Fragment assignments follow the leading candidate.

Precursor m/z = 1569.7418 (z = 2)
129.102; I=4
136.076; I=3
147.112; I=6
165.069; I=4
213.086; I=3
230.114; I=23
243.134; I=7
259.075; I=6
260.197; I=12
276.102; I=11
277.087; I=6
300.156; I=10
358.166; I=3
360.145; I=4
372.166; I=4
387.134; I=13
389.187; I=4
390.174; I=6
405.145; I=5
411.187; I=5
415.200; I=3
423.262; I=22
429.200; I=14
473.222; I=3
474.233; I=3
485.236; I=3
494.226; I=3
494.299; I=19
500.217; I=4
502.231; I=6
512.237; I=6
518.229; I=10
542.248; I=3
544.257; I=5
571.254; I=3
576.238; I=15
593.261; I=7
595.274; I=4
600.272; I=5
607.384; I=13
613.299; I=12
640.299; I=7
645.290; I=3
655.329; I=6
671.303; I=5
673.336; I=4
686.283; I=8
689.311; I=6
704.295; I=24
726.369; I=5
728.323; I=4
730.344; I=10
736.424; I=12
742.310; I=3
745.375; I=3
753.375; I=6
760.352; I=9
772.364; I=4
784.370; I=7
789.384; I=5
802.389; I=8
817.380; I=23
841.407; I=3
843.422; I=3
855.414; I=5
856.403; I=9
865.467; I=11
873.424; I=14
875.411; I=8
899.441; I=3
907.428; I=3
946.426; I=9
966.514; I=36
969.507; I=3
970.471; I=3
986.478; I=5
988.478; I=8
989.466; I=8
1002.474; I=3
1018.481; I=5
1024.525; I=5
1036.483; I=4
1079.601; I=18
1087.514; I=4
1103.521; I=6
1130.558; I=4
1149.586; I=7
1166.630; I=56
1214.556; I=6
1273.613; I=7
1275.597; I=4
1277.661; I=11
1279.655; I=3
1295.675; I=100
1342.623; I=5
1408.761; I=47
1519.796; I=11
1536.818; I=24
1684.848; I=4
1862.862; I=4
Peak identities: [(129.102, "y1-H2O+"), (136.076, "imm(Y)"), (147.112, "y1+"), (300.156, "b3+"), (389.187, "y3-H2O+"), (390.174, "y3-NH3+"), (411.187, "b4-H2O+"), (429.200, "b4+"), (512.237, "b5-CH4SO+"), (518.229, "y4-H2O+"), (576.238, "b5+"), (640.299, "b6-CH4SO+"), (686.283, "b6-H2O+"), (704.295, "b6+"), (789.384, "a7+"), (817.380, "b7+"), (873.424, "y14-NH3++"), (946.426, "b8+"), (988.478, "y16-NH3++"), (1273.613, "y21-NH3++")]
Peptide: ADLEM[Oxidation]QIESLTEELAYLKKN[Deamidated]HEEEMK (leaning)

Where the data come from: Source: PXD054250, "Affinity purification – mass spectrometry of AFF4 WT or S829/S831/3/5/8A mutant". The sample under study is from Homo sapiens. Cleavage enzyme: trypsin. Mass spectrometer: Orbitrap Fusion Lumos. The software merged each recognised isotope cluster into one peak at charge 1.